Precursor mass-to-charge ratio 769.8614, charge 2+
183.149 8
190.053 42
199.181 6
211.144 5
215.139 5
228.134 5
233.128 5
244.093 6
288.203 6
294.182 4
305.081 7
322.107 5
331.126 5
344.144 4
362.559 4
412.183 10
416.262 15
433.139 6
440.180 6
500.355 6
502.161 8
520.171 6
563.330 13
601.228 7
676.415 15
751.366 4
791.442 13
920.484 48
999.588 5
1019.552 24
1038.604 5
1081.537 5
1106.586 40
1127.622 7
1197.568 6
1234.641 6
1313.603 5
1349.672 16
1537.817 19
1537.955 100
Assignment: [Acetyl]-M[Oxidation]DQSVEDLFGALR
Match confidence: 99%
Next best: none close
Mods: acetylation on the N-terminus and oxidation on M1 | Calculated monoisotopic mass: 1537.7083 Da | Mass error: -0.0 ppm | Cleavages seen: 10 of 12 | Organism: Saccharomyces cerevisiae | Neutral mass: 1537.708 Da | Order not fixed by the main ion series: G10-A11, L12-R13
Marked peaks:
- y2, 288.203
- y4, 416.262
- y5, 563.330
- y6, 676.415
- y7, 791.442
- y8, 920.484
- y9, 1019.552
- y10, 1106.586
- y11, 1234.641
- y12, 1349.672
- b1, 190.053
- b2, 305.081
- b3, 433.139
- b4, 520.171
- b4-H2O, 502.161
- b5-H2O, 601.228
- DQ internal, 244.093
- DQS internal, 331.126
- VED internal, 344.144

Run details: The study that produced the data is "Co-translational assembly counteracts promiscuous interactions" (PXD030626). The sample is from Saccharomyces cerevisiae. Sample conditions: material: affinity pull-down eluate. Digestion protease: trypsin. Mass spectrometer used: Orbitrap Fusion Lumos. Fragment m/z values are singly charged equivalents where a charge could be assigned, and as recorded otherwise.